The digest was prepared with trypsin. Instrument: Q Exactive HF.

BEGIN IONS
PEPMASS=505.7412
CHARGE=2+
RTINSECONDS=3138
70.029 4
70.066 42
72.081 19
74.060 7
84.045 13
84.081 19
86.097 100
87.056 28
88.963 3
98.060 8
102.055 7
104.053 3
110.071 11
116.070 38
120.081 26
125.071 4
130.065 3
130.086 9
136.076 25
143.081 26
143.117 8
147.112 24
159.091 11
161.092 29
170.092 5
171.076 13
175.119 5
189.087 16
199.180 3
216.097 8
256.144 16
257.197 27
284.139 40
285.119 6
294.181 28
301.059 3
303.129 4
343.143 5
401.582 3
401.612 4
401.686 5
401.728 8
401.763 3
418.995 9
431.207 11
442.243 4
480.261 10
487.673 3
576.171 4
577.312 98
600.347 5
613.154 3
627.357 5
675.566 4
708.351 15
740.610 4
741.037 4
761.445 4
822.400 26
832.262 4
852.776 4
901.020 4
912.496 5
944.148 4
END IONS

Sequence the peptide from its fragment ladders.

Taking the precursor at m/z 505.7412 with its charge of 2+, we get a neutral mass of 1009.468 Da.

y fragments, read from the C-terminus, starting with one water and one proton (19.018):
y1 147.112: +128.094 = K
y2 294.181: +147.069 = F
y3 480.261: +186.080 = W
y4 577.312: +97.051 = P
y5 708.351: +131.039 = M
y6 822.400: +114.049 = N
Step from the last y ion to MH+: 188.08 = a gap that may be G + M, or S + T (this step gives no order)

b series read N-terminus first; origin at a proton (1.007):
b2 189.087: +188.080 = a gap that may be G + M, or S + T (this step gives no order)
b3 303.129: +114.042 = N

Result: (188.080 Da)NMPWFK, incomplete where a mass is shown.

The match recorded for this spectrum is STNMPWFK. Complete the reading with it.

188.080 = ST (calculated 188.080)
Peptide mass: 1009.469 Da (calculated).

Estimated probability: 99%
Explained peaks:
imm. P 70.066
imm. T 74.060
imm. K-NH3 84.081
imm. N 87.056
imm. M 104.053
imm. F 120.081
y1-NH3 130.086
y1 147.112
imm. W 159.091
a2 161.092
b2-H2O 171.076
b2 189.087
b3-H2O 285.119
y2 294.181
b3 303.129
internal-NMP 343.143
internal-PWF 431.207
y3 480.261
y4 577.312
y5 708.351
y6 822.400